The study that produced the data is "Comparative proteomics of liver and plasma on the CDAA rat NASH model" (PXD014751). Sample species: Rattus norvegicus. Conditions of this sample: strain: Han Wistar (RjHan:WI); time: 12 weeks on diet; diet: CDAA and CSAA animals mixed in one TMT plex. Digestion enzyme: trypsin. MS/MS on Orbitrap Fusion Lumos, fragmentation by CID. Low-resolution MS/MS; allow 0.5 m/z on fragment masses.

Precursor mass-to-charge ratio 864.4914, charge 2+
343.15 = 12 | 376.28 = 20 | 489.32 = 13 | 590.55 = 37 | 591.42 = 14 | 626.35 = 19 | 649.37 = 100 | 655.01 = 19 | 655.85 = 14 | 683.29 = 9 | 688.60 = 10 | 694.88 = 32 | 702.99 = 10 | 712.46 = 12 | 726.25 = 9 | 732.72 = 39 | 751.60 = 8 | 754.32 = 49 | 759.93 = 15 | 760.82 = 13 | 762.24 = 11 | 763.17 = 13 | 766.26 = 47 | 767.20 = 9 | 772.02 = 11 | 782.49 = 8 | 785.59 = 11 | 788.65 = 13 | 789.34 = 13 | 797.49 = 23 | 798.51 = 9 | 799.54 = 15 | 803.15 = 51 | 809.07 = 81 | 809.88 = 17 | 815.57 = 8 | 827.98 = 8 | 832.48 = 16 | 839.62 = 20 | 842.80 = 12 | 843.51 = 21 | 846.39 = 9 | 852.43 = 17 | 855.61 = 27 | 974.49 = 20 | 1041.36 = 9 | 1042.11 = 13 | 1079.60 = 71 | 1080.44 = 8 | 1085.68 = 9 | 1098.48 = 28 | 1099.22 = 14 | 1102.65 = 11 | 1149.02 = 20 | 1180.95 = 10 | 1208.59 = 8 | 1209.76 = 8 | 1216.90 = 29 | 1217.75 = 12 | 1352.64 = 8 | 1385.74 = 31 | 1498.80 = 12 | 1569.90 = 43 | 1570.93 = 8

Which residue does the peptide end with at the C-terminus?
K, lysine.

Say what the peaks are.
[(649.37, "y3"), (1079.60, "b8"), (754.32, "b5"), (1385.74, "y10"), (855.61, "p-H2O^2+"), (376.28, "y1"), (974.49, "y6"), (626.35, "b4"), (489.32, "y2"), (343.15, "b1"), (1102.65, "y7"), (1352.64, "b10"), (1080.44, "b8 iso1")]

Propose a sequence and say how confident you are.
[+229.1629]-LGPEQLPDC[+57.0215]LK[+229.1629] [0.99]

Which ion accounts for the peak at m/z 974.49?
At m/z 974.49 the ion is y6, which denotes the last 6 residues (LPDCLK), charge 1+.

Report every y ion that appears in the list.
y1, y2, y3, y6, y7 and y10.

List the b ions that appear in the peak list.
b1, b4, b5, b8 and b10.